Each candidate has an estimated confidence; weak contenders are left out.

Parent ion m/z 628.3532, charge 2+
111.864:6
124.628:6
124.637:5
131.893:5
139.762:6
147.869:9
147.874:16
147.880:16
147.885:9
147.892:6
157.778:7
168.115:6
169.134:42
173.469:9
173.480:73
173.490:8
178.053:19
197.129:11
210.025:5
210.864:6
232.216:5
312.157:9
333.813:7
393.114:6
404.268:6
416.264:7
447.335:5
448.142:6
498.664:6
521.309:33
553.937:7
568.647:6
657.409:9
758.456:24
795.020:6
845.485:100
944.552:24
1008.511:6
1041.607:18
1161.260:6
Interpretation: VDPVSTQIIQR 99%
Molecular formula: C54H94N16O18
Theoretical neutral mass: 1254.6932 Da
Precursor mass error: -1.1 ppm
Bonds covered: 6 of 10
Source protein: Adenylosuccinate lyase (purB, Q727B3)
Fragment ions:
| m/z | ion |
|---|---|
| 312.157 | b3 |
| 416.264 | y3 |
| 521.309 | y9++ |
| 657.409 | y5 |
| 758.456 | y6 |
| 845.485 | y7 |
| 944.552 | y8 |
| 1041.607 | y9 |

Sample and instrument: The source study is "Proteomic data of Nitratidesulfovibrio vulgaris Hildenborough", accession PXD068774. In terms of species, the sample is from Nitratidesulfovibrio vulgaris str. Hildenborough. Experimental condition: strain: Hildenborough DSM 644; material: whole cell pellet; treatment: no sulfamethoxazole; dose: 0 µM; medium: hydrogen, acetate, sulfate; time: day 31, late stationary phase; extract: tryptic digest of crude extract. Protease for the digest: trypsin. Acquisition details: instrument Orbitrap Fusion, fragmentation HCD.